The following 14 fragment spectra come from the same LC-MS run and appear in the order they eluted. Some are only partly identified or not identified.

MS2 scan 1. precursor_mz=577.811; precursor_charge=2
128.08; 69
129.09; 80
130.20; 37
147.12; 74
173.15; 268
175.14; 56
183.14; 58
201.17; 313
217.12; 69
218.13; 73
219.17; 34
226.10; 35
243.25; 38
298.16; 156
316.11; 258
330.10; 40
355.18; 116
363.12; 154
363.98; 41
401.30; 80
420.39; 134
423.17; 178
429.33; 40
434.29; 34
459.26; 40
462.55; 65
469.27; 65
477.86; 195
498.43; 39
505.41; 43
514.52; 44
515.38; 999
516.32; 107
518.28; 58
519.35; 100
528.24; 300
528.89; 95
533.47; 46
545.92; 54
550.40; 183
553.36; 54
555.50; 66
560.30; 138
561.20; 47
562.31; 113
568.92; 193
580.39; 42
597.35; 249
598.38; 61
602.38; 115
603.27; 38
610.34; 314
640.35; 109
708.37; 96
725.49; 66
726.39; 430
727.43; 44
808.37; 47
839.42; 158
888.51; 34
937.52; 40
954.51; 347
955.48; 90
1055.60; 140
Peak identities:
- 147.12: y1 +K
- 218.13: y2 +A
- 355.18: y3 +H
- 597.35: y5 +GK[Carbamidomethyl]
- 726.39: y6 +E
- 839.42: y7 +I
- 420.39: y7^2
- 954.51: y8 +D
- 477.86: y8^2
- 1055.60: y9 +T
- 528.24: y9^2
- 201.17: b2 +VT
- 316.11: b3 +D
- 429.33: b4 +I
- 129.09: y1-18
- 580.39: y5-17
- 708.37: y6-18
- 519.35: y9-18^2
- 183.14: b2-18
- 298.16: b3-18
- 173.15: a2
- 401.30: a4
- 568.92: prec-18^2
- 598.38: y5 13C
- 727.43: y6 13C
- 955.48: y8 13C
Match: VTDIEGK[Carbamidomethyl]HAK, 0.70

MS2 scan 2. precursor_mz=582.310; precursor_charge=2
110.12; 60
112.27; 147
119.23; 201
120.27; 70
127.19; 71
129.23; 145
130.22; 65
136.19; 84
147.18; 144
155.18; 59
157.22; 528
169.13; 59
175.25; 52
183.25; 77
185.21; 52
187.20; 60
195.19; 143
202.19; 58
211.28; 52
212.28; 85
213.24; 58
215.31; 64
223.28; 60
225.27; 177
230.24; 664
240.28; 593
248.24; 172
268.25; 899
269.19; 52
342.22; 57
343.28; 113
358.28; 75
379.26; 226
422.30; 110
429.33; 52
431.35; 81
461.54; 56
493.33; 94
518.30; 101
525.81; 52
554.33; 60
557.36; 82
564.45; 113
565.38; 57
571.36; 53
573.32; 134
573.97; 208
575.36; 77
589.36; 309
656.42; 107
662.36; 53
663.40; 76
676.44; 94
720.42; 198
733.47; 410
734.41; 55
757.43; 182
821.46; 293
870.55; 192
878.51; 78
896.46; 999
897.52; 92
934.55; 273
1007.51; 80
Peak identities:
- 147.18: y1 +K
- 248.24: y2 +T
- 379.26: y3 +M
- 589.36: y5 +PI
- 676.44: y6 +S
- 733.47: y7 +G
- 896.46: y8 +Y
- 268.25: b2 +[Delta:H(2)C(2)]-LQ
- 431.35: b3 +Y
- 575.36: b5 +GS
- 129.23: y1-18
- 230.24: y2-18
- 571.36: y5-18
- 358.28: y7-18^2
- 878.51: y8-18
- 1007.51: y9-17
- 557.36: b5-18
- 112.27: a1
- 240.28: a2
- 573.32: prec-18^2
- 136.19: imm(Y)
- 734.41: y7 13C
- 897.52: y8 13C
Match: [Delta:H(2)C(2)]-LQYGSPIMTK, 0.85
Share of listed intensity explained: 56% | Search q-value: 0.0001 | Source protein: Putative major capsid protein (SPN3US_0075, G5DEG8)

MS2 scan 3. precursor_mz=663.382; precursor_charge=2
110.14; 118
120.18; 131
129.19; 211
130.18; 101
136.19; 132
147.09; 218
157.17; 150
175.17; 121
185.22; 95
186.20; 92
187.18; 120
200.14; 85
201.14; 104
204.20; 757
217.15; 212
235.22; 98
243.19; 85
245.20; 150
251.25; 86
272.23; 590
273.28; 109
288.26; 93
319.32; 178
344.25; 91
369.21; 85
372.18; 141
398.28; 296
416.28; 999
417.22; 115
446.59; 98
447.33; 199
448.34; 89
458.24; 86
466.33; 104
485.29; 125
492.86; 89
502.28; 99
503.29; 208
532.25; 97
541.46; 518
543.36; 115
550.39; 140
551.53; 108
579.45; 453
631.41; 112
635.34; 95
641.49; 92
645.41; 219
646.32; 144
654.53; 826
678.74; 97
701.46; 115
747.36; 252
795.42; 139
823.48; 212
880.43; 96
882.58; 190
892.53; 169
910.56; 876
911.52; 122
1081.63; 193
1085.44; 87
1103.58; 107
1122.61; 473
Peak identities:
- 147.09: y1 +K
- 204.20: y2 +G
- 319.32: y3 +N[Deamidated]
- 416.28: y4 +P
- 503.29: y5 +S
- 747.36: y7 +PF
- 466.33: b4
- 579.45: b5 +L
- 823.48: b7 +PF
- 910.56: b8 +S
- 1122.61: b10 +PN[Deamidated]
- 187.18: y2-17
- 398.28: y4-18
- 485.29: y5-18
- 892.53: b8-18
- 882.58: a8
- 129.19: a1 or y1-18
- 654.53: prec-18^2
- 120.18: imm(F)
- 417.22: y4 13C
- 911.52: b8 13C
Match: RPVLLPFSPN[Deamidated]GK, 0.99
Formula: C62H100N16O16 | Share of listed intensity explained: 55% | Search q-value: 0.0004

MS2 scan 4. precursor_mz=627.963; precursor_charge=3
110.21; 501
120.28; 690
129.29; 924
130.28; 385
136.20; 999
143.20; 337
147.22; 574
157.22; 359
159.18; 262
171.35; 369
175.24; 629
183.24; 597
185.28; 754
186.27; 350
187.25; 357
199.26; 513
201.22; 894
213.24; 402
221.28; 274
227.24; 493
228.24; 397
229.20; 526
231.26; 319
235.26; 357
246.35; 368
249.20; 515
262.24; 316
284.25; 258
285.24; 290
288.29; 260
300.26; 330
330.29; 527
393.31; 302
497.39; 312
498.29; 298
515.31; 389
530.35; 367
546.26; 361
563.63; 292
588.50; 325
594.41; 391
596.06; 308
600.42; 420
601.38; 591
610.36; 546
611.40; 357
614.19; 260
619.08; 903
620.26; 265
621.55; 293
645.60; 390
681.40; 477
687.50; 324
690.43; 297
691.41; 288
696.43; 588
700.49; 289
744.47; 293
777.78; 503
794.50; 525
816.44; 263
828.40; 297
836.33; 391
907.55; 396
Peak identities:
- 175.24: y1 +R
- 246.35: y2 +A
- 393.31: y3 +F
- 530.35: y4 +H
- 601.38: y5 +A
- 700.49: y6 +V
- 828.40: y7 +Q
- 588.50: y9^2 +W[Dioxidation]E
- 696.43: y11^2 +TD
- 777.78: y12^2 +Y
- 229.20: b2 +EV
- 157.22: y1-18
- 201.22: a2
- 300.26: a3
- 110.21: imm(H)
- 120.28: imm(F)
- 136.20: imm(Y)
Match: EVVYTDW[Dioxidation]EQVAHFAR, 0.85
Formula: C85H120N22O27 | Share of listed intensity explained: 31% | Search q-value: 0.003

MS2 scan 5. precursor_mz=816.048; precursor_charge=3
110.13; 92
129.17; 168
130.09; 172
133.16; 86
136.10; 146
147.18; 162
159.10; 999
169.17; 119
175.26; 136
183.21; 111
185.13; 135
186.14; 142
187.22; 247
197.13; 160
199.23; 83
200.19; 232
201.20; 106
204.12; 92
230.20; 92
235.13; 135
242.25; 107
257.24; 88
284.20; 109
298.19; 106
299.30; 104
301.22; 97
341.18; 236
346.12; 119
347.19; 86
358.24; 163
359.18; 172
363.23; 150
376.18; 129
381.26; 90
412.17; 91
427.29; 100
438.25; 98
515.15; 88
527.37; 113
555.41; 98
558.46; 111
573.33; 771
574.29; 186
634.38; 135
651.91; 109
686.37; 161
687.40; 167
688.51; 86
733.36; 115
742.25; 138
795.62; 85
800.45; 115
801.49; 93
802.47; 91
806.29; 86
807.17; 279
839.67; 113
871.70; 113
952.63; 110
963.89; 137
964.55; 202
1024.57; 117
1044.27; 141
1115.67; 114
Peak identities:
- 147.18: y1 +K
- 363.23: y3 +SE
- 573.33: y5 +PL
- 686.37: y6 +I
- 952.63: y8 +EH
- 1115.67: y9 +Y
- 558.46: y9^2
- 871.70: y14^2
- 1044.27: y17^2 +C[Carbamidomethyl]GQ
- 359.18: b3 +GDW
- 129.17: y1-18
- 130.09: y1-17
- 341.18: b3-18
- 110.13: imm(H)
- 136.10: imm(Y)
- 159.10: imm(W)
- 574.29: y5 13C
Match: GDWC[Carbamidomethyl]GQLQQAWYEHIPLSEK with an M+1 precursor, 0.98
Formula: C110H157N29O33S | Share of listed intensity explained: 41% | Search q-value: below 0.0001

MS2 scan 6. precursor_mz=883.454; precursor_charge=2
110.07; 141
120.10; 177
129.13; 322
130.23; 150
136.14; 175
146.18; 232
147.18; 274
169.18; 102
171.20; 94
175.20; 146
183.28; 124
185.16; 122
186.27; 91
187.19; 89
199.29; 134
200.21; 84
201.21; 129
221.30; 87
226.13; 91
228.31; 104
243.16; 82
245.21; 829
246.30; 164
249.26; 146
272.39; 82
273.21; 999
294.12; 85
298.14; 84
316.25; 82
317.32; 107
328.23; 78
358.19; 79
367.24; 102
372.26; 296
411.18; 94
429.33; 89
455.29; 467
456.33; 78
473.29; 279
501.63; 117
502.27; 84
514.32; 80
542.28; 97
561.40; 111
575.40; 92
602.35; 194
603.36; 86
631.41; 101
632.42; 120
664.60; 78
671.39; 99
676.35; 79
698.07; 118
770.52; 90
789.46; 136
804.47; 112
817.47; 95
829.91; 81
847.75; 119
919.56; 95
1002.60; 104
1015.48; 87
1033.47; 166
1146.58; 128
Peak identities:
- 147.18: y1 +K
- 317.32: y3 +AV
- 561.40: y5 +ED
- 676.35: y6 +D
- 804.47: y7 +K
- 919.56: y8 +D
- 1033.47: y9 +N
- 1146.58: y10 +L
- 698.07: y12^2 +TF
- 273.21: b2 +[Delta:H(2)C(2)]-VF
- 372.26: b3 +V
- 473.29: b4 +T
- 129.13: y1-18
- 1015.48: y9-18
- 455.29: b4-18
- 602.35: b5-18
- 245.21: a2
- 120.10: imm(F)
- 603.36: b5-18 13C
Match: [Delta:H(2)C(2)]-VFVTFLNDKDEDAVK, 0.90
Share of listed intensity explained: 50% | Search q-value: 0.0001

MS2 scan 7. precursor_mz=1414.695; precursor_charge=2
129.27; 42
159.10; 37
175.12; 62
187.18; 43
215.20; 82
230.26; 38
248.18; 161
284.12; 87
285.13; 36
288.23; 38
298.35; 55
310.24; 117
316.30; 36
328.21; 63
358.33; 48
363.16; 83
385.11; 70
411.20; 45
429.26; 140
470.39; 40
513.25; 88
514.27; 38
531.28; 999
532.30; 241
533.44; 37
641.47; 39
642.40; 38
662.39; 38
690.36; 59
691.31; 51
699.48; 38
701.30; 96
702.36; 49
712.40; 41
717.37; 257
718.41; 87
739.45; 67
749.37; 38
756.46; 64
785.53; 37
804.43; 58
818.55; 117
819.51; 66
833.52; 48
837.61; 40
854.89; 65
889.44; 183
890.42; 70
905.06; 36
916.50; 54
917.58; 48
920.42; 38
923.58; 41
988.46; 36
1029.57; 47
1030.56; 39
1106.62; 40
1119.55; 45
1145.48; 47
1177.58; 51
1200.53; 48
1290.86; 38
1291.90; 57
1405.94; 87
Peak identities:
- 248.18: y2 +TK
- 363.16: y3 +D
- 531.28: y5 +PA
- 717.37: y6 +W
- 818.55: y7 +T
- 889.44: y8 +A
- 988.46: y9 +V
- 1119.55: y10 +M
- 215.20: b2 +LT
- 328.21: b3 +I
- 429.26: b4 +T
- 756.46: b7 +PET
- 1106.62: b10 +VNH
- 1177.58: b11 +A
- 513.25: y5-18
- 310.24: b3-18
- 411.20: b4-18
- 837.61: b8-18
- 187.18: a2
- 159.10: imm(W)
- 532.30: y5 13C
- 718.41: y6 13C
- 819.51: y7 13C
- 890.42: y8 13C
Match: LTITPETVNHALSSEDMVATWPADTK with an M+1 precursor, 0.99
Formula: C123H195N31O43S | Share of listed intensity explained: 62% | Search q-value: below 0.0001

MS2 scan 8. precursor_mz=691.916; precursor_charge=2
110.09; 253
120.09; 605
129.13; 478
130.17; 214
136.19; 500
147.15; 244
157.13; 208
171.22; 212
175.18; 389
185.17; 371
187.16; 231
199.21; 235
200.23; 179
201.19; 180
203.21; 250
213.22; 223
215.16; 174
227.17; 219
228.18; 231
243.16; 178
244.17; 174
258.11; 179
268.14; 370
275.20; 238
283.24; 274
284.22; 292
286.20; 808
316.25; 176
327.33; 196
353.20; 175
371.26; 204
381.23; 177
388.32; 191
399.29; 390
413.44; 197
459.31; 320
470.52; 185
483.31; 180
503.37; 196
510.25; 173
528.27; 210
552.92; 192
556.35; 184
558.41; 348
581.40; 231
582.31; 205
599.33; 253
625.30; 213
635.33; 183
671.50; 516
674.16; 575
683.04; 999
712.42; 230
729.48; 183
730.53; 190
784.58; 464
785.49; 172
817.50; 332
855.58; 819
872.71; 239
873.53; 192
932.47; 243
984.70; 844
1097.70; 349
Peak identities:
- 147.15: y1 +K
- 275.20: y2 +K
- 388.32: y3 +L
- 459.31: y4 +A
- 558.41: y5 +V
- 671.50: y6 +L
- 784.58: y7 +L
- 855.58: y8 +A
- 984.70: y9 +E
- 1097.70: y10 +L
- 286.20: b2 +[Acetyl]-EN
- 399.29: b3 +L
- 528.27: b4 +E
- 599.33: b5 +A
- 712.42: b6 +L
- 129.13: y1-18
- 268.14: b2-18
- 381.23: b3-18
- 510.25: b4-18
- 258.11: a2
- 371.26: a3 or y3-17
- 683.04: prec-18^2
- 785.49: y7 13C
Match: [Acetyl]-ENLEALLVALKK, 0.70

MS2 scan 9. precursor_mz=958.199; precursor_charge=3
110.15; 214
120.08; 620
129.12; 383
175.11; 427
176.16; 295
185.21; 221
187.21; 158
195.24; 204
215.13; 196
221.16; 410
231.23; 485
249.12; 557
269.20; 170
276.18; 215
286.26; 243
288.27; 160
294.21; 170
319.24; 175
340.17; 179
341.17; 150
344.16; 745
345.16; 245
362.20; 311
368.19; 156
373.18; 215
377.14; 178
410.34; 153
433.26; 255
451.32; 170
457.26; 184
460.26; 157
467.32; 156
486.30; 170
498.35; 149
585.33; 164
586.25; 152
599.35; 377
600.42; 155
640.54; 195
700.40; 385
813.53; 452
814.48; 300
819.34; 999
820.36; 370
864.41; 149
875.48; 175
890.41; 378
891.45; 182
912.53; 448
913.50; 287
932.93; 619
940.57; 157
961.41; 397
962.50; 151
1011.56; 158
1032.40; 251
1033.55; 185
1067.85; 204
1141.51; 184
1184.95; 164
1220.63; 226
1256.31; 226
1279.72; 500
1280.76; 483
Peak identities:
- 175.11: y1 +R
- 288.27: y2 +L
- 599.35: y5 +PTI
- 700.40: y6 +T
- 813.53: y7 +L
- 912.53: y8 +V
- 1011.56: y9 +V
- 1280.76: y12 +PGN[Deamidated]
- 864.41: y16^2
- 932.93: y17^2 +H
- 1141.51: y21^2
- 1220.63: y23^2 +AS
- 1256.31: y24^2 +A
- 875.48: y25^3 +I
- 249.12: b2 +FT
- 362.20: b3 +I
- 433.26: b4 +A
- 344.16: b3-18
- 486.30: b5-18
- 221.16: a2
- 110.15: imm(H)
- 120.08: imm(F)
- 600.42: y5 13C
- 814.48: y7 13C
- 913.50: y8 13C
Match: FTIAASFGNVHGVYKPGN[Deamidated]VVLTPTILR, 0.75; alternatively FTIAASFGN[Deamidated]VHGVYKPGNVVLTPTILR, 0.10

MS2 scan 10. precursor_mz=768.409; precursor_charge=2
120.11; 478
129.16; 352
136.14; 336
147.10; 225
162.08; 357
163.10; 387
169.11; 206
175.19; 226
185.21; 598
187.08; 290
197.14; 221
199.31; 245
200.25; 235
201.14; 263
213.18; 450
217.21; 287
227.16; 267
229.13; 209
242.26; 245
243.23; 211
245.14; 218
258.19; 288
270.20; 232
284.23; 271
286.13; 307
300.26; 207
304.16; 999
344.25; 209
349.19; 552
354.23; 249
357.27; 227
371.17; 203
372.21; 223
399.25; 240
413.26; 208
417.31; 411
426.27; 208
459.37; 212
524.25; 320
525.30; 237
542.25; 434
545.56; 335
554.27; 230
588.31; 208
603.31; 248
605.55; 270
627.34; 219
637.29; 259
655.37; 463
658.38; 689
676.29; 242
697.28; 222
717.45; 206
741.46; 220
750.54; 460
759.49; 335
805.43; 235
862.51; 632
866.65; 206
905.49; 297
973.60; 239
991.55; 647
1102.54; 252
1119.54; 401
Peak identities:
- 147.10: y1 +K
- 349.19: y3 +TT
- 658.38: y6 +PLV
- 805.43: y7 +F
- 862.51: y8 +G
- 991.55: y9 +E
- 1119.54: y10 +Q
- 304.16: b2 +[Acetyl]-FN
- 417.31: b3 +L
- 129.16: y1-18
- 1102.54: y10-17
- 286.13: b2-18
- 399.25: b3-18
- 162.08: a1
- 759.49: prec-18^2
- 120.11: imm(F)
Match: [Acetyl]-FNLQEGFPLVTTK, 0.85
Formula: C72H110N16O21 | Share of listed intensity explained: 35% | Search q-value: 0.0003

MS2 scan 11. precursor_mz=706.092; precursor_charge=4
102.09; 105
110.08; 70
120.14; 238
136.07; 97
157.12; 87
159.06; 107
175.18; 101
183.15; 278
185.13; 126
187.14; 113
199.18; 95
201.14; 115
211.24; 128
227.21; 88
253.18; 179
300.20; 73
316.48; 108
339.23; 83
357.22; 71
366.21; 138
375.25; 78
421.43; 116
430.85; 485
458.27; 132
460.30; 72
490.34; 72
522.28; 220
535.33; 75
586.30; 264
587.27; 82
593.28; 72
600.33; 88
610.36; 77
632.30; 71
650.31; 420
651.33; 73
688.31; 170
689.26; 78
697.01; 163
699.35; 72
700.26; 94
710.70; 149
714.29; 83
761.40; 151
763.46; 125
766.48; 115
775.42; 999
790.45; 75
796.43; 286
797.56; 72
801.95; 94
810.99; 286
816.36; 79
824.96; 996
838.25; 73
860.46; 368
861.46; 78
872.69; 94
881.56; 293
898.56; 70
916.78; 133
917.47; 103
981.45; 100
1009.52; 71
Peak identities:
- 175.18: y1 +R
- 211.24: y3^2 +VM[Oxidation]
- 522.28: y4 +T
- 650.31: y5 +Q
- 763.46: y6 +I
- 860.46: y7 +P
- 430.85: y7^2
- 253.18: b2 +DH
- 366.21: b3 +L
- 710.70: b11^2
- 775.42: b12^2 +E
- 824.96: b13^2 +V
- 881.56: b14^2 +L
- 981.45: b16^2 +AE
- 157.12: y1-18
- 632.30: y5-18
- 766.48: b12-18^2
- 110.08: imm(H)
- 651.33: y5 13C
- 861.46: y7 13C
Match: DHLLDELDHNW[Dioxidation]EVLAEPIQTVM[Oxidation]R, 0.80

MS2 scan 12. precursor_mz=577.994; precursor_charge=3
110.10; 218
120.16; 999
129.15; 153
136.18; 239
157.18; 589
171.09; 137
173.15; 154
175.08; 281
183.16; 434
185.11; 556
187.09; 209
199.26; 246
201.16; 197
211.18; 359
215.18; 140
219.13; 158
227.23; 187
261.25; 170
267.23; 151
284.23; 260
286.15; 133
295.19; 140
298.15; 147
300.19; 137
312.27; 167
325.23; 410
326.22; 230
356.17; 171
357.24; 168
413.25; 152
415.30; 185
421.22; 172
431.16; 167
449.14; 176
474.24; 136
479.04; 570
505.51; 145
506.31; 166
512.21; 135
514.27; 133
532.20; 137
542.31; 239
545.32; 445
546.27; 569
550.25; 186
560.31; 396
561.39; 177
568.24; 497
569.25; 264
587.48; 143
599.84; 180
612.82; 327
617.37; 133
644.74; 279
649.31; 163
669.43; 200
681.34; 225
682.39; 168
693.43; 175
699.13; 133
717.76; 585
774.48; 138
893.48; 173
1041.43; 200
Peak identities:
- 175.08: y1 +R
- 312.27: y2 +H
- 449.14: y3 +H
- 546.27: y4 +P
- 693.43: y5 +F
- 893.48: y7 +SL
- 612.82: y9^2 +LW[Dioxidation]
- 669.43: y10^2 +I
- 717.76: y11^2 +P
- 479.04: y11^3
- 774.48: y12^2 +L
- 185.11: b2 +AI
- 298.15: b3 +L
- 295.19: y2-17
- 431.16: y3-18
- 157.18: a2 or y1-18
- 110.10: imm(H)
- 120.16: imm(F)
Match: AILPILW[Dioxidation]SLFPHHR, 0.85
Formula: C84H126N22O18 | Share of listed intensity explained: 39% | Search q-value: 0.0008

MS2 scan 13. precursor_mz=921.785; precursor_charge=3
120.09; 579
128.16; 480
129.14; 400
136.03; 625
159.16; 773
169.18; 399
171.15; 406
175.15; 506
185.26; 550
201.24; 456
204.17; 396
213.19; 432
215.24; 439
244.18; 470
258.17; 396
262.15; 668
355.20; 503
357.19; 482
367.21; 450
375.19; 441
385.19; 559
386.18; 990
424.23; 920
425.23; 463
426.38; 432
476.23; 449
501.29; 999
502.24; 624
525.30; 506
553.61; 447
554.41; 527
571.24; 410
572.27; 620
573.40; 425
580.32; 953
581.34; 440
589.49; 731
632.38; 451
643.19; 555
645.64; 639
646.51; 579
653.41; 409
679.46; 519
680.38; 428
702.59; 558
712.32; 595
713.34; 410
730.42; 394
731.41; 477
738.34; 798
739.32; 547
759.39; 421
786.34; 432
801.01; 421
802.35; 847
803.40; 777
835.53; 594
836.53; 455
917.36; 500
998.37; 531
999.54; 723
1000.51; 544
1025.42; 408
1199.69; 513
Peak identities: nothing assigned
Match: no reliable match

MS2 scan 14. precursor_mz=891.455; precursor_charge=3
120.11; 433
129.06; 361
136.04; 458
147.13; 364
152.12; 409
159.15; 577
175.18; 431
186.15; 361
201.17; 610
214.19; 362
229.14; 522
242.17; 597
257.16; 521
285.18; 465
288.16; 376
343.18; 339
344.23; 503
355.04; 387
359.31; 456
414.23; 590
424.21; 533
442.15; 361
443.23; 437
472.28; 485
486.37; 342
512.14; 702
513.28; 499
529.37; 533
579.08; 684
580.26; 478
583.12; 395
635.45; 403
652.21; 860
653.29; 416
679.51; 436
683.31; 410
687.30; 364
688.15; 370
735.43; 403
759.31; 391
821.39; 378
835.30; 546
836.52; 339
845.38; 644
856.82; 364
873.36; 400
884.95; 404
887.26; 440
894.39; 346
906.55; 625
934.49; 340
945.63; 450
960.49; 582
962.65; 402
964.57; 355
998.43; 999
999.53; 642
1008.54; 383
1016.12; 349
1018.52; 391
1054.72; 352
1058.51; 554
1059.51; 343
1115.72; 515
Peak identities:
- 175.18: y1 +R
- 288.16: y2 +I
- 359.31: y3 +A
- 529.37: y5 +AV
- 687.30: y7 +GT
- 845.38: y9 +TG
- 960.49: y10 +D
- 1058.51: b10
- 856.82: b16^2
- 120.11: imm(F)
Match: [Delta:H(2)C(2)]-RAEGDGEGFIVIDDLVDTGGTAVAIR, 0.40

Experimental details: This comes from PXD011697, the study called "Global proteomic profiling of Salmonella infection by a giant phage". Taxon: Salmonella phage SPN3US. Recorded for this sample: material: cells; medium: M9CA medium with glucose. Protein digestion was performed with trypsin. The peptides were measured on Orbitrap Fusion Lumos. Fragment masses are of low resolution, good to about 0.5 m/z.